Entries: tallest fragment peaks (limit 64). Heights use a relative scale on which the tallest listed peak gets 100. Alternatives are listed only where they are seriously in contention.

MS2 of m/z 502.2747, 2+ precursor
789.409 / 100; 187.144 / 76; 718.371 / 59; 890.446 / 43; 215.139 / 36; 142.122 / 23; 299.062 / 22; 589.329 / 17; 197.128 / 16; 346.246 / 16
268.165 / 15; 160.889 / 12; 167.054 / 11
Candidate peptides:
  LTAEQDKAK, 99%
Chemical formula: C42H74N12O16; Intensity explained: 75%; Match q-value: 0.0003; Protein match: Na(+)-translocating NADH-quinone reductase subunit C (nqrC, P0C6E0); Stretches of unproven order: L1-T2, Q5-D6, K7-K9
Assigned peaks: a2 = 187.144 | b2-18 = 197.128 | b2 = 215.139 | b3-18 = 268.165 | y3 = 346.246 | y5 = 589.329 | y6 = 718.371 | y7 = 789.409

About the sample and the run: The sample was taken from Vibrio cholerae O1 biovar El Tor str. N16961. Anti-FLAG co-immunoprecipitation from mid-log LB cultures; SP3 cleanup, reduction, alkylation, trypsin digestion; nanoLC on Acclaim PepMap C18 (50 cm) coupled to Q Exactive Plus; Proteome Discoverer SequestHT search. Sample details: material: cell lysate immunoprecipitate; genotype: wild type with empty vector control; treatment: anti-FLAG pull-down; medium: LB; time: mid-log phase. enzyme=trypsin. Instrument = Q Exactive Plus; fragmentation = HCD.